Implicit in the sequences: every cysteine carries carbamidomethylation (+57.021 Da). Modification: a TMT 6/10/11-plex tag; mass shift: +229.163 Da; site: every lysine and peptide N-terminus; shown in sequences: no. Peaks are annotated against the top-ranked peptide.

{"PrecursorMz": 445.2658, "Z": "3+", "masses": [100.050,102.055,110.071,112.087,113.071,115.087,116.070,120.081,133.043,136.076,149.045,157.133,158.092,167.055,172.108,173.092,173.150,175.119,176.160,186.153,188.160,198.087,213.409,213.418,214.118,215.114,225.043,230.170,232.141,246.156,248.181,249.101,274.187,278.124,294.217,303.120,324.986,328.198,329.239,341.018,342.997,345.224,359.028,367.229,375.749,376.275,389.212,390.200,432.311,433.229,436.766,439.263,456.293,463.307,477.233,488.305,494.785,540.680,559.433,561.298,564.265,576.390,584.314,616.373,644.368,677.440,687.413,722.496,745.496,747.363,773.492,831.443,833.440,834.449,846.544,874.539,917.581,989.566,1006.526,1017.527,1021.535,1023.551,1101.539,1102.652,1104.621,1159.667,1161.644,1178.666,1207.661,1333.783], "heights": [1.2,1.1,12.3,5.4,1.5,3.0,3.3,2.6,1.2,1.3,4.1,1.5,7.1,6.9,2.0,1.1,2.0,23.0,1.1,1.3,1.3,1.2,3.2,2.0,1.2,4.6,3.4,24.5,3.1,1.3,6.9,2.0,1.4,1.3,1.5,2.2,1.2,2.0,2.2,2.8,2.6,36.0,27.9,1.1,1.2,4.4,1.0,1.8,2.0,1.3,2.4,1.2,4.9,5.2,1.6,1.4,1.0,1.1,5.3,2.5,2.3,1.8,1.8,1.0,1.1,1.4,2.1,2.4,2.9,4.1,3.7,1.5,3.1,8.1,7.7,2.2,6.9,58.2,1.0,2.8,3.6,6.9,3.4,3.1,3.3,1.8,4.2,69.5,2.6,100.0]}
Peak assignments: immonium E (102.055); immonium R-NH3 (112.087); y1-NH3 (158.092); y1 (175.119); y2-NH3 (215.114); intact tag (230.170); y2 (232.141); b1++ (294.217); y3-NH3 (328.198); y3 (345.224); prec-H2O+++ (439.263); a1 (559.433); y5 (561.298); a3 (745.496); y7 (747.363); b3 (773.492); a4 (846.544); b4 (874.539); b5 (989.566); b6 (1102.652); b7 (1159.667); prec (1333.783)
Ranking:
1. KGETDIGR 99%
Theoretical neutral mass: 1332.7767 Da
Precursor error: -0.9 ppm
Share of listed intensity explained: 53%
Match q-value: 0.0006
Observed mass: 1332.776 Da

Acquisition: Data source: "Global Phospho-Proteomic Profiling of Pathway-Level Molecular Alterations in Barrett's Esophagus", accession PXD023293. The sample was obtained from Homo sapiens. Conditions of this sample: material: esophageal biopsy; multiplexed: Barrett's esophagus, paired adjacent normal and non-Barrett's control biopsies. Protease for the digest: trypsin. Spectra were acquired on Q Exactive HF-X. Where isotope peaks gave a fragment's charge, it was converted to its singly charged m/z.